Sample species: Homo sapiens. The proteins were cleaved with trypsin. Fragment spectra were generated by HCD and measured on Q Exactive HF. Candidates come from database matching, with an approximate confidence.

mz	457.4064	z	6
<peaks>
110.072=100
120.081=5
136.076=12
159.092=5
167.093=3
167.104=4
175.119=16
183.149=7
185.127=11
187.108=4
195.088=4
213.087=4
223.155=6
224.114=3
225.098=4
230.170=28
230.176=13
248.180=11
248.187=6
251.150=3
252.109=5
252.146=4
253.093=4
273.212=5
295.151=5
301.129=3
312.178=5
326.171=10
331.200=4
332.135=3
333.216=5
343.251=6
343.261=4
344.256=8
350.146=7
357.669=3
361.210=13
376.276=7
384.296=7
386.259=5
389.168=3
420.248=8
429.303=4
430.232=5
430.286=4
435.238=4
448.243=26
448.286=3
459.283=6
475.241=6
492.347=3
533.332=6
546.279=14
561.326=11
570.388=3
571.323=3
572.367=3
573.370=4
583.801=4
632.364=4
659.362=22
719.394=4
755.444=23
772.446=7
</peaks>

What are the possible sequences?
[TMT6plex]-MSIASSHGGHPLDVPDHIIAYHR (prob. 0.99)

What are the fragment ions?
110.072,imm(H)
230.170,tag ion
448.243,b2
659.362,y5
175.119,y1
546.279,y4
361.210,b1
136.076,imm(Y)
185.127,int(IA)
561.326,b3
326.171,int(PLD)
420.248,a2
772.446,y6
350.146,int(PDH)
475.241,y3
223.155,int(HI-CO)
533.332,a3
312.178,y2
430.232,b2-H2O
333.216,a1
295.151,y2-NH3
252.109,int(HGG)
632.364,b4
213.087,int(PD)
225.098,int(SH)
195.088,int(HG)
719.394,b5
253.093,int(DH)
389.168,int(HGGH)
251.150,int(HI)
167.093,int(HG-CO)
301.129,int(YH)

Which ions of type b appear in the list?
b1, b2, b3, b4 and b5.

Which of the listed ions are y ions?
y1, y2, y3, y4, y5 and y6.

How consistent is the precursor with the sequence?
We calculate m/z 457.4058, so the error is +1.2 ppm.

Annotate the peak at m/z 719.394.
At m/z 719.394: b5, corresponding to the first 5 residues (MSIAS), charge 1+.